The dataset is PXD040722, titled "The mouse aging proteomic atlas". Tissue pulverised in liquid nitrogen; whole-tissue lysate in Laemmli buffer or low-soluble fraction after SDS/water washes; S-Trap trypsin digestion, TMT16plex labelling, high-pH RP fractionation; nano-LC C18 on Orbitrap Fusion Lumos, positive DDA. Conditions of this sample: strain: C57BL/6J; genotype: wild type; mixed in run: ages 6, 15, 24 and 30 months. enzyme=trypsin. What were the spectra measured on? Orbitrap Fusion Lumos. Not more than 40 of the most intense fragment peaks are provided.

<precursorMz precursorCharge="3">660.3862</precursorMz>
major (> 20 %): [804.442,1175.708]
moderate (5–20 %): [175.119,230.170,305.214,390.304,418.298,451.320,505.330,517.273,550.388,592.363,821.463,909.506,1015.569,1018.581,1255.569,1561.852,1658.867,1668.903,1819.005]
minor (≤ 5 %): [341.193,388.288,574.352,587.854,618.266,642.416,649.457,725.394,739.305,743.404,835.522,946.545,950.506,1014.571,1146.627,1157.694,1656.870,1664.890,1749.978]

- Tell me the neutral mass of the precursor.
  Computed: 1978.137 Da. Method: (m/z − 1.00728) × 3.

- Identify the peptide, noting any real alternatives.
  * [TMTpro]-ISSPDPSRGEVVK[TMTpro] (prob. 0.99)

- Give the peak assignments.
  451.320 y_1 | 550.388 y_2 | 649.457 y_3 | 835.522 y_5 | 1175.708 y_8 | 1561.852 y_12 | 418.298 b_1 | 505.330 b_2 | 592.363 b_3 | 804.442 b_5 | 1157.694 y_8-H2O | 574.352 b_3-H2O | 390.304 a_1 | 341.193 int(PSR) | 305.214 intact tag

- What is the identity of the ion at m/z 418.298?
  Identity of m/z 418.298: b_1 - the first residue (I), charge 1+.

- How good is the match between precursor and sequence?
  Calculated m/z 660.3854 implies an error of +1.2 ppm.